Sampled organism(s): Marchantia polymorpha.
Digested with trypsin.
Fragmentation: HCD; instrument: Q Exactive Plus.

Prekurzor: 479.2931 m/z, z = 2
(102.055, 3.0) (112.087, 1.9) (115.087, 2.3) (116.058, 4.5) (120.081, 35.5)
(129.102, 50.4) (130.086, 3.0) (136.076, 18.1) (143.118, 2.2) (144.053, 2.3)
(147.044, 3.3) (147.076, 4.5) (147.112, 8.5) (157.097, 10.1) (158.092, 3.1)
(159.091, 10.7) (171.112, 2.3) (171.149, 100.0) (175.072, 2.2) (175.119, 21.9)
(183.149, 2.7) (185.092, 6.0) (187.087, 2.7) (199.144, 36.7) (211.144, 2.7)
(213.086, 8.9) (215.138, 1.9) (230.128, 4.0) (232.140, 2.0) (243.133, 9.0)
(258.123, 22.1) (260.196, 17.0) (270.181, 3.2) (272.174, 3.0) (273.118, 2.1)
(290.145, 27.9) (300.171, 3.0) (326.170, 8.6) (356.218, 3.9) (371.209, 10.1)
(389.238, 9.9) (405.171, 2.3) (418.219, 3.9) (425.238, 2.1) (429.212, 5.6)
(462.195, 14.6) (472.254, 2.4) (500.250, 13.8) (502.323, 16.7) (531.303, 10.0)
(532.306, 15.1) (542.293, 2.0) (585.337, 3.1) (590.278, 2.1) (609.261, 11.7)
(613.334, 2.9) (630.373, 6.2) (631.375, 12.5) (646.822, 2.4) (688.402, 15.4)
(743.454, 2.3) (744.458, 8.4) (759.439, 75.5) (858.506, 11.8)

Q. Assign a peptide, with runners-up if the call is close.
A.
1) VVAWLELK (prob. 99%)

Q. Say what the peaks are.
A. 171.149 [a2] | 759.439 [y6] | 129.102 [y1-H2O] | 199.144 [b2] | 258.123 [internal AW] | 260.196 [y2] | 502.323 [y4] | 688.402 [y5] | 500.250 [internal AWLE] | 858.506 [y7] | 159.091 [imm. W] | 371.209 [internal AWL] | 389.238 [y3] | 243.133 [internal LE] | 147.112 [y1] | 429.212 [internal WLE] | 230.128 [internal AW-CO] | 356.218 [internal LEL] | 270.181 [b3] | 102.055 [imm. E] | 272.174 [internal WL-CO] | 130.086 [y1-NH3] | 300.171 [internal WL] | 171.112 [internal VA] | 143.118 [internal VA-CO] | 542.293 [internal WLEL] | 215.138 [internal LE-CO]

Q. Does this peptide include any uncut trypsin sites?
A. No missed cleavages.